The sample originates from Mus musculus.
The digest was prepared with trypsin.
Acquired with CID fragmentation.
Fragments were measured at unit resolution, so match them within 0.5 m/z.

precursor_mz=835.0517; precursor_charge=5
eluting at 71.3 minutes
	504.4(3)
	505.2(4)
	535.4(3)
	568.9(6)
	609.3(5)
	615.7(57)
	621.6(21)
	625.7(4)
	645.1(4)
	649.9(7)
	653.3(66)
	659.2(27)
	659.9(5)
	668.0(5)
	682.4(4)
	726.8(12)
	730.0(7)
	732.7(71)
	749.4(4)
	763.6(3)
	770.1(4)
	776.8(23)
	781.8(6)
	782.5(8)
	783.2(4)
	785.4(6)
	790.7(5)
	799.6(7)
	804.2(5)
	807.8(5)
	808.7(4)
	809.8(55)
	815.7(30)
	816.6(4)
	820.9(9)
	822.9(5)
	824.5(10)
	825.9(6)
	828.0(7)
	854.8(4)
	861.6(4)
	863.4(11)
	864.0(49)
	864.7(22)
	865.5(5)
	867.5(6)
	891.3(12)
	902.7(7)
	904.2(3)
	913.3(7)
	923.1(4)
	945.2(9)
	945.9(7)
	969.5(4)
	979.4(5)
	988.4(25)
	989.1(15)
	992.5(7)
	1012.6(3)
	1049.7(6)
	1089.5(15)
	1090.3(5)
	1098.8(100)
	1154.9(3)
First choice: (+229.16)-K(+229.16)GDVVHC(+57.02)WYTGTLPDGTVFDTNIQTSSK(+229.16)K(+229.16)
Confidence in the match: 0.99
Formula: C175[13C]16H300N42[15N]4O55S | Monoisotopic mass: 4170.2231 Da | Precursor mass error: -0.2 ppm | Share of listed intensity explained: 26% | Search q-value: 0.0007 | Protein match: Peptidyl-prolyl cis-trans isomerase FKBP3 (Fkbp3, Q62446) | Taxon: Mus musculus | Precursor neutral mass: 4170.222 Da | Residues the ladder does not order: K1-L13, P14-V18, F19-K29
Annotated peaks:
  732.7 y16 3+ or y9 2+
  864.0 y11 2+
  1098.8 y16 2+